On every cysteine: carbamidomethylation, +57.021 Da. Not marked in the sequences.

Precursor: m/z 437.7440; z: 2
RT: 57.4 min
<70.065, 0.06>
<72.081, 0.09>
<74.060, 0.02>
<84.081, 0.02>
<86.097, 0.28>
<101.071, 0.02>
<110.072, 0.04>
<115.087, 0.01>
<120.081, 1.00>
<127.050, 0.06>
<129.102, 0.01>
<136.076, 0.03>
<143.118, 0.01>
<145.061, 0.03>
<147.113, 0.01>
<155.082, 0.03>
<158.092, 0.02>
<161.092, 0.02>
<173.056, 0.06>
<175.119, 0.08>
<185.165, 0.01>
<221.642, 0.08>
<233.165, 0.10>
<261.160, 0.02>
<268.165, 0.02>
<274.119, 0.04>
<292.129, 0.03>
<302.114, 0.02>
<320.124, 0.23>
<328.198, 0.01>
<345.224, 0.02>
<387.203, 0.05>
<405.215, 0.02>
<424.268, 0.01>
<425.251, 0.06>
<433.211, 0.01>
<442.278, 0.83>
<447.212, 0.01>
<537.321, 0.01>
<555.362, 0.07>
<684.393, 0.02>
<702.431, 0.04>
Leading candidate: GDFIPGLR
Match confidence: almost certain, 99%
Other candidates: -
Modifications: none
Calculated mass: 873.4709 Da
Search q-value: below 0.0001
From protein: Pyruvate dehydrogenase E1 component subunit alpha, somatic form, mitochondrial (Pdha1, P35486)
Position in protein: 246-253
Taxon: Mus musculus
Observed mass: 873.473 Da
Ion assignments: 175.119 y1, 345.224 y3, 442.278 y4, 221.642 y4(2+), 555.362 y5, 702.431 y6, 173.056 b2, 320.124 b3, 433.211 b4, 158.092 y1-NH3, 328.198 y3-NH3, 424.268 y4-H2O, 425.251 y4-NH3, 302.114 b3-H2O, 145.061 a2, 292.129 a3, 405.215 a4, 155.082 internal PG, 233.165 internal FI-CO, 261.160 internal FI, 268.165 internal IPG, 70.065 Imm-P, 86.097 Imm-L/I, 120.081 Imm-F

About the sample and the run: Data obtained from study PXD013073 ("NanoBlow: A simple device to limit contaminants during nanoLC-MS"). The sample was taken from Mus musculus. The sample: material: brain tryptic digest; dose: 100 ng peptide injected. Enzyme: trypsin. Tandem mass spectra were obtained on Q Exactive by means of HCD fragmentation.